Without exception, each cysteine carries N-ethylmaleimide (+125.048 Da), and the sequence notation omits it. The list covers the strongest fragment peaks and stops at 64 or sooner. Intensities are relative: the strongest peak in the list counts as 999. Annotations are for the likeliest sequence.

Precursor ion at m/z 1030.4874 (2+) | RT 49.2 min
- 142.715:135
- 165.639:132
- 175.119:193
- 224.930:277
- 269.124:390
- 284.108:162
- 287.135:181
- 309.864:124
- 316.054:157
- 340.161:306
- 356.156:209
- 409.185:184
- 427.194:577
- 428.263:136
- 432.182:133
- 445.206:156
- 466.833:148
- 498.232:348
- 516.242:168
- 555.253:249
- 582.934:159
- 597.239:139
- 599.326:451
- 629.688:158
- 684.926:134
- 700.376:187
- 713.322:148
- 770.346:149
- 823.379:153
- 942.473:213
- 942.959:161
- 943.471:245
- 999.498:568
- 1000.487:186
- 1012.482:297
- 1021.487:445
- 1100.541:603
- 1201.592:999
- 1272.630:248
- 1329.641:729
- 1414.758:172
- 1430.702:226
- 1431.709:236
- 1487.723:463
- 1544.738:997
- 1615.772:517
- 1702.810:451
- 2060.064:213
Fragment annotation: 175.119 y1; 428.263 y4; 599.326 y7; 700.376 y8; 942.473 y12; 999.498 y13; 1100.541 y14; 1201.592 y15; 1272.630 y16; 1329.641 y17; 1430.702 y18; 1487.723 y19; 1544.738 y20; 1615.772 y21; 1702.810 y22; 287.135 b4; 445.206 b6; 516.242 b7; 269.124 b4-H2O; 340.161 b5-H2O; 427.194 b6-H2O; 498.232 b7-H2O; 555.253 b8-H2O; 713.322 b10-H2O; 770.346 b11-H2O; 1021.487 p-H2O²⁺; 943.471 y12 M+1; 1431.709 y18 M+1
Proposed sequence: SAAGASAGGTGATTGGGGATGGGGPVR
Estimated confidence: almost certain, 99%
Elemental formula: C80H134N30O34 | Theoretical neutral mass: 2058.9679 Da | Organism: Drosophila melanogaster | Order taken from the database: S1-G4, G16-A19, G24-V26

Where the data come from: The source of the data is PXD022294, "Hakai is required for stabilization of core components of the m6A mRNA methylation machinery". The sample originates from Drosophila melanogaster. Experimental condition: strain: S2R+; material: cells; genotype: control knockdown (lacZ dsRNA). Digest: trypsin. Run on Q Exactive Plus, fragmented with HCD.